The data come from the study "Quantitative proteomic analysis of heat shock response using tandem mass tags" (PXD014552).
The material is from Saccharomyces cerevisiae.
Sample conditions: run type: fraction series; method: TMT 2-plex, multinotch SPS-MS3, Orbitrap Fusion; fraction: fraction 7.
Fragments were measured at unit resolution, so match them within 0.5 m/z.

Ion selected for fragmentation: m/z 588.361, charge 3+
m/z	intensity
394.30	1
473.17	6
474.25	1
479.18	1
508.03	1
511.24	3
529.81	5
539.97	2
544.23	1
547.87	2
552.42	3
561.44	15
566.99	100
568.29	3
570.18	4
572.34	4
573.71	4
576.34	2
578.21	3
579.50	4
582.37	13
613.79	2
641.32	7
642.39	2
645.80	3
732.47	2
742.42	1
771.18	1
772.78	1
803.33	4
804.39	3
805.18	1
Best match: [TMT6plex]-K[TMT6plex]VTSM[Oxidation]TPAPK[TMT6plex], high
Chemical formula: C70[13C]12H142N15[15N]3O21S
Monoisotopic mass: 1762.0631 Da
Share of listed intensity explained: 21%
Observed mass: 1762.061 Da
Marked peaks: 641.32: y4, 511.24: b5^2, 561.44: b6^2, 645.80: b8^2, 582.37: prec-18^3, 642.39: y4 isotope